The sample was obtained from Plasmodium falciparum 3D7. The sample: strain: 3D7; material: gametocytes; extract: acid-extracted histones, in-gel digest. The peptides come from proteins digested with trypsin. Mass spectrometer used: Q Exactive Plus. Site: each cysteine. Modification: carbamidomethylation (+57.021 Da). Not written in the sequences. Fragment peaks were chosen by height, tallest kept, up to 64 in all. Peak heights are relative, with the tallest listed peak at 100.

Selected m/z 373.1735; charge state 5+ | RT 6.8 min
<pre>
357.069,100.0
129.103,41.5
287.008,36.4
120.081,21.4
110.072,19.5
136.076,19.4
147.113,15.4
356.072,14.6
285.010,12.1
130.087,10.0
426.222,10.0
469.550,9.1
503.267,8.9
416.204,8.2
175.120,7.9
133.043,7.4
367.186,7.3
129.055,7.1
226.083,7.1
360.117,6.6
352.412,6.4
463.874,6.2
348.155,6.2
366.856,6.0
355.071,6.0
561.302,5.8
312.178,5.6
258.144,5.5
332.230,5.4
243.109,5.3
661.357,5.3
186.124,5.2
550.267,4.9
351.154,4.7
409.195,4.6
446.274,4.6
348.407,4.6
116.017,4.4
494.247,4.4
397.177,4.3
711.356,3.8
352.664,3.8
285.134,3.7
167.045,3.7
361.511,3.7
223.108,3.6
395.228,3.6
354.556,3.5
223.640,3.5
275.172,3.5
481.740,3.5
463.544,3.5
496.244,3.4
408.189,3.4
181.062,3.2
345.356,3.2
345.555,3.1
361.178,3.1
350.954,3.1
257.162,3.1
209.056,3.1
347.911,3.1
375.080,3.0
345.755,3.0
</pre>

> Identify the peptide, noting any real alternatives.
NQNVCFHHTYDNGKK (prob. 99%)

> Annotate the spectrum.
147.113 (y1); 332.230 (y3); 446.274 (y4); 223.640 (y4++); 561.302 (y5); 481.740 (y8++); 550.267 (y9++); 367.186 (y9+++); 416.204 (y10+++); 469.550 (y11+++); 243.109 (b2); 129.103 (y1-H2O); 130.087 (y1-NH3); 226.083 (b2-NH3); 110.072 (imm H); 120.081 (imm F); 133.043 (imm C(cam)); 136.076 (imm Y)

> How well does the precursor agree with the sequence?
From the calculated m/z, 373.1738, an error of -0.8 ppm follows.

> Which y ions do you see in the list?
y1, y3, y4, y5, y8, y9, y10 and y11.

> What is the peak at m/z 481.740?
The ion y8++ accounts for m/z 481.740: the last 8 residues (HTYDNGKK), charge 2+.